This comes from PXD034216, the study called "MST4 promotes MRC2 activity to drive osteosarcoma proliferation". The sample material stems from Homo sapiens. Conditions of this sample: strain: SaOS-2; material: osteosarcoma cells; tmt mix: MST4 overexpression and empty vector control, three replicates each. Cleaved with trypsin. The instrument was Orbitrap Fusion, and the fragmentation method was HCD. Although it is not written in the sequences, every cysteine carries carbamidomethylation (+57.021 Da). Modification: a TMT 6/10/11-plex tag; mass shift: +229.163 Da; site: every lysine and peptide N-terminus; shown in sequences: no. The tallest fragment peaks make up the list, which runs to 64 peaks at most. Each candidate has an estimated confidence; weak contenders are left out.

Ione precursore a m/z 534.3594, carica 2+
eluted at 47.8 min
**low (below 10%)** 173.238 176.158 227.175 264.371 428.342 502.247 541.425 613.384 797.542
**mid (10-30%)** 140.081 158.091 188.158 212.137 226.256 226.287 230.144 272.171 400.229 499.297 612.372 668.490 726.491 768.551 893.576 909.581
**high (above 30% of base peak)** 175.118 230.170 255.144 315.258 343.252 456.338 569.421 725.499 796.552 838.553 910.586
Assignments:
m/z 175.118: y_1
m/z 272.171: y_2
m/z 400.229: y_4
m/z 499.297: y_5
m/z 343.252: b_1
m/z 456.338: b_2
m/z 569.421: b_3
m/z 668.490: b_4
m/z 796.552: b_6
m/z 158.091: y_1-NH3
m/z 255.144: y_2-NH3
m/z 315.258: a_1
m/z 428.342: a_2
m/z 541.425: a_3
m/z 768.551: a_6
m/z 227.175: internal LL
m/z 230.170: whole tag
Ranked matches:
1. LLLVGAPR (prob. 0.99)
PTMs: only the fixed ones; Chemical formula: C47[13C]4H91N12[15N]O11; Explained intensity: 59%; Bonds covered: 6 of 7; From protein: Integrin alpha-6 (ITGA6, P23229); Species: Homo sapiens; Measured neutral mass: 1066.704 Da; Order taken from the database: G5-A6